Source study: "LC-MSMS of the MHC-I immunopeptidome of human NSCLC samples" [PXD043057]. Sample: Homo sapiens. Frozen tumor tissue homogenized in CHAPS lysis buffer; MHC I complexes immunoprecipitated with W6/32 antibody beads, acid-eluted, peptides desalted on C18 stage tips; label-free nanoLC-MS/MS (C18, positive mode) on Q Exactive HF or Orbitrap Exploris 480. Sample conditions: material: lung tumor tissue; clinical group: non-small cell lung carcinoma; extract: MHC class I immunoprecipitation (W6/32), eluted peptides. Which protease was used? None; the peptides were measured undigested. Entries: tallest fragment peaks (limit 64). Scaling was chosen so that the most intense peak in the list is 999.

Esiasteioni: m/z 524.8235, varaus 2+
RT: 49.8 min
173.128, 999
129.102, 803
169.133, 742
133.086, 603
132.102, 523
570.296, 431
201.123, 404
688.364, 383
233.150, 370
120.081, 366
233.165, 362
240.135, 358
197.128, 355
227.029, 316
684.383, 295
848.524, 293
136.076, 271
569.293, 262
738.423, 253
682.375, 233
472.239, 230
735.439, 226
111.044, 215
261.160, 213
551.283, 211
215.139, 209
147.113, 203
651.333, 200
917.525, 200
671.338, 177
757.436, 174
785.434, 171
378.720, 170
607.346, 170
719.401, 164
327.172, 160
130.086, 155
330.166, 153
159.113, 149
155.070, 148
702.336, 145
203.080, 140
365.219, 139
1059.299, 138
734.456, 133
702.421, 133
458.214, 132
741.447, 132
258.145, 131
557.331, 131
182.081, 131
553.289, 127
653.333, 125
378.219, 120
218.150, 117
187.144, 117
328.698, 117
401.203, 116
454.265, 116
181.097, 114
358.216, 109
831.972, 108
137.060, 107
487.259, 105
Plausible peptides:
* TVLKEIFAK, probability 0.99
Matched intensity: 25% | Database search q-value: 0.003 | Observed mass: 1047.632 Da | Stretches of unproven order: T1-V2, E5-I6
Annotation: 120.081 is Imm-F, 129.102 is y1-H2O, 130.086 is y1-NH3, 147.113 is y1, 173.128 is a2, 201.123 is b2, 218.150 is y2, 365.219 is y3, 607.346 is y5, 735.439 is y6, 848.524 is y7